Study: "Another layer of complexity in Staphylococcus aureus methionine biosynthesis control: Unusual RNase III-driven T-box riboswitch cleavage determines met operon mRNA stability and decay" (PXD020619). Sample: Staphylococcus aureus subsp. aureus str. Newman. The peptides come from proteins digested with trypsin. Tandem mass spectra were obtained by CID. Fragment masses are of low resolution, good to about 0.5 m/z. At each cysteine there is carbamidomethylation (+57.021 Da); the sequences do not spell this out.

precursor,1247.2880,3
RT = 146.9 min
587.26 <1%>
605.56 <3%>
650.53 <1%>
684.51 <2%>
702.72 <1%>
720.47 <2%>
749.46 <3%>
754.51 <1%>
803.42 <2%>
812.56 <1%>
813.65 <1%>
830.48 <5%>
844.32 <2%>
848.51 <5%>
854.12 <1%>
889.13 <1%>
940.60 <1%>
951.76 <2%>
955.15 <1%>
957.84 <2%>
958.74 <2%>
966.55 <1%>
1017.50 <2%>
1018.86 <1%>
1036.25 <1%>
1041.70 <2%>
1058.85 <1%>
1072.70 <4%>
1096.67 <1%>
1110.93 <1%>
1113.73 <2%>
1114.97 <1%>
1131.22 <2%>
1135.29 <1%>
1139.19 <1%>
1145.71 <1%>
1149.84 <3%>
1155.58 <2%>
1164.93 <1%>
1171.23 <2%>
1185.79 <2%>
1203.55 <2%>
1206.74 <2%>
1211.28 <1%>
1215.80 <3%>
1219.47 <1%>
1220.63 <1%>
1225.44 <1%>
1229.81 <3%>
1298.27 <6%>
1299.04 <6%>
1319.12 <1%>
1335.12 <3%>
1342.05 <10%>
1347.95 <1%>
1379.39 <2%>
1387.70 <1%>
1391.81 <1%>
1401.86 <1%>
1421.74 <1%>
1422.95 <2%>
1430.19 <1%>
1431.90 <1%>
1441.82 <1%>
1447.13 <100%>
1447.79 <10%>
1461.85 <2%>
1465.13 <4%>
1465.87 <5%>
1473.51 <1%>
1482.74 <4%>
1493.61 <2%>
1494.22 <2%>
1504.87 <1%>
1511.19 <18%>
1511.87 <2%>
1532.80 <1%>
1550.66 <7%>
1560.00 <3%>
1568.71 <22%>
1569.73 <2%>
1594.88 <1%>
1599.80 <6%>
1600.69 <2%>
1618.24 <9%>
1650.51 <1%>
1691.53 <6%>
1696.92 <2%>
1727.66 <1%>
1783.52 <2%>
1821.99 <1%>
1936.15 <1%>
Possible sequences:
1. TEQFVDGAPLSPAEIQEEISHYLLDIENANLQR, near certain, 99%
Modifications: none
Chemical formula: C164H255N43O57
Share of listed intensity explained: 59%
Bond coverage: 11 of 32
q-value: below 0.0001
From protein: Cmp binding factor 1 (NWMN_1734, A0A0H3KHB0)
Location: 97-129
Organism: Staphylococcus aureus
Observed mass: 3738.842 Da
Stretches of unproven order: T1-Q3, P9-L10, P12-E14, I15-L24, D25-Q32
Annotated peaks: 605.56 -> b5 | 720.47 -> b6 | 749.46 -> a7 | 830.48 -> b8-18 | 848.51 -> b8 | 1072.70 -> y9 | 1149.84 -> y19(2+) | 1298.27 -> y22(2+) | 1335.12 -> b24(2+) | 1342.05 -> y23(2+) | 1447.13 -> y25(2+) | 1482.74 -> y26(2+) | 1511.19 -> y27(2+) | 1568.71 -> y28(2+) | 1618.24 -> y29(2+) | 1691.53 -> y30(2+) | 1783.52 -> b32(2+)